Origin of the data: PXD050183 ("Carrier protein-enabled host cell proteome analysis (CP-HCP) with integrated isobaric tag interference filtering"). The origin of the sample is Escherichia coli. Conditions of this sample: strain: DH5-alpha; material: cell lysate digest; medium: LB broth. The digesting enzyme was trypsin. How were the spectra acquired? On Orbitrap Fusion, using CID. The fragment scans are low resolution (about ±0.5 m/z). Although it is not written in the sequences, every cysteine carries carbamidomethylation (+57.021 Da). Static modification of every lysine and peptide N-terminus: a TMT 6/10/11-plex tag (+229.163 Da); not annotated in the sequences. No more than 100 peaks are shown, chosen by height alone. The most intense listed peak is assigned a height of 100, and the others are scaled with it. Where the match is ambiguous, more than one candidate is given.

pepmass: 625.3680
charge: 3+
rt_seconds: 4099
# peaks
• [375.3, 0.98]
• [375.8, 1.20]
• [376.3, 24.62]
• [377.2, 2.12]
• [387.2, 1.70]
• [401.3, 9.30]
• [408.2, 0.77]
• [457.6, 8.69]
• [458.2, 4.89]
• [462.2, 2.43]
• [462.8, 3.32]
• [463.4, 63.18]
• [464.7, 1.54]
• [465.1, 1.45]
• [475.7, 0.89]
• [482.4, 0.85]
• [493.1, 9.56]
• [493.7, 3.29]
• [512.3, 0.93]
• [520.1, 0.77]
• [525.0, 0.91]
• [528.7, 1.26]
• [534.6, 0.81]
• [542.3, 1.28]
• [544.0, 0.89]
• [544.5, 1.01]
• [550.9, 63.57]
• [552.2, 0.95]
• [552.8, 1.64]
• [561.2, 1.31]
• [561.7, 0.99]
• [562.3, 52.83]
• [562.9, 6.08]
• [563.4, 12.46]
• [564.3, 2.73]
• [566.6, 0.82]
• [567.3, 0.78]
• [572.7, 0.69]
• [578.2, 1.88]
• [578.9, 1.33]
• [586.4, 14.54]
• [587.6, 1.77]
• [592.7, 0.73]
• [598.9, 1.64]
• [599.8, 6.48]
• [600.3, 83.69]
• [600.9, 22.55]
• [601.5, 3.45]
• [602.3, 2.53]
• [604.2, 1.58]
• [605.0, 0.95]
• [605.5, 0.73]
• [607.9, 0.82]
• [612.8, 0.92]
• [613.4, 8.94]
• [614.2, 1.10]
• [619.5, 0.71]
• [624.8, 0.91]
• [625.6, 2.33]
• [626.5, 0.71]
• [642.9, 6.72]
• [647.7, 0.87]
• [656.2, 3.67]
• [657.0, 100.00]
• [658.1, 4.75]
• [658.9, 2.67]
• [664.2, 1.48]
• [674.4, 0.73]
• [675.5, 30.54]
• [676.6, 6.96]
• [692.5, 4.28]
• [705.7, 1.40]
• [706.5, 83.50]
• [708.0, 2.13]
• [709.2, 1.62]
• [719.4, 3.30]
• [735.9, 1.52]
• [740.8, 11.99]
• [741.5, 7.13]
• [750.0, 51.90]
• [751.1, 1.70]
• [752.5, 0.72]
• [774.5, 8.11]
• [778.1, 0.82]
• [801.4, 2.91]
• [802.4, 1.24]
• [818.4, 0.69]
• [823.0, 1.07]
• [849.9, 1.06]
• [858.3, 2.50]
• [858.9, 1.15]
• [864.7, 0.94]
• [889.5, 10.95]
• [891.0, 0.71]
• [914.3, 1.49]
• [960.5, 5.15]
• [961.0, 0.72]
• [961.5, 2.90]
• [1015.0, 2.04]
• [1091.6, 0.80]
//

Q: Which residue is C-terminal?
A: Lysine, i.e. K.

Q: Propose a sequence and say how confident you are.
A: FGETHLADVLVSK
Confidence: 99%

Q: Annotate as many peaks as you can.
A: [(376.3, "y1+"), (401.3, "b5++"), (457.6, "b6++"), (463.4, "y2+"), (493.1, "b7++"), (550.9, "b8++"), (562.3, "y3+"), (600.3, "b9++"), (675.5, "y4+"), (676.6, "y4+ M+1"), (706.5, "b11++"), (774.5, "y5+"), (801.4, "b5+"), (802.4, "b5+ M+1"), (889.5, "y6+"), (960.5, "y7+")]